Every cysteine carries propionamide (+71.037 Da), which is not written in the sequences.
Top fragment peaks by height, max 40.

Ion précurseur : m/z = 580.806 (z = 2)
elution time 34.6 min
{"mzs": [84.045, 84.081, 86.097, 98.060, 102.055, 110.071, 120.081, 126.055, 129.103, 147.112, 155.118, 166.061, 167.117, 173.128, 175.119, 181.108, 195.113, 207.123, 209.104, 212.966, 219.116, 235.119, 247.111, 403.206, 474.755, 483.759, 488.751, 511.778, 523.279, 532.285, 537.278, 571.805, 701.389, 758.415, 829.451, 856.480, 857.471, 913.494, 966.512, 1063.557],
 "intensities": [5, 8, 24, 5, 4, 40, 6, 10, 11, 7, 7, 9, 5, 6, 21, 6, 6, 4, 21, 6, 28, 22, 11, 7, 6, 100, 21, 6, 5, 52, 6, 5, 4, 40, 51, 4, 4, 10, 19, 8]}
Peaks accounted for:
y_1 175.12
y_7 701.39
y_8 758.42
y_9 829.45
y_10 966.51
y_10 2+ 483.76
y_11 1063.56
y_11 2+ 532.29
b_2 195.11
b_4 403.21
y_10-H2O 2+ 474.76
y_11-H2O 2+ 523.28
a_2 167.12
precursor-H2O 2+ 571.81
internal-HA-CO 181.11
internal-PH-CO 207.12
internal-HA 209.10
internal-PH 235.12
imm. E-H2O 84.05
imm. L/I 86.10
imm. E 102.06
imm. H 110.07
Rank 1: PPHAGGGIGLER
Match confidence: 0.90
Other candidates: none
Molecular formula: C50H81N17O15 | Calculated monoisotopic mass: 1159.6098 Da | Bond coverage: 6 of 11 | From protein: Aspartate--tRNA ligase, cytoplasmic (DARS1, Q3SYZ4) | Position in protein: 464-475 | Measured neutral mass: 1159.597 Da | Peptide ends: one end was not made by the enzyme | Residues whose order the peaks leave open: G6-E11

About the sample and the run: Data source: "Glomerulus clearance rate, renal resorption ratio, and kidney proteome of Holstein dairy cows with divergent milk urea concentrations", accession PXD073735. organism=Bos taurus. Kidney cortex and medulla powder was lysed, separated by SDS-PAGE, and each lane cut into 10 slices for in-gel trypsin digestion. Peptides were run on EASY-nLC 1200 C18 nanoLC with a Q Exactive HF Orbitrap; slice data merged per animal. Conditions of this sample: strain: German Holstein; material: kidney cortex and medulla; medium: total mixed ration, 15% crude protein. Proteolysis: trypsin. The measurements were made on Q Exactive HF.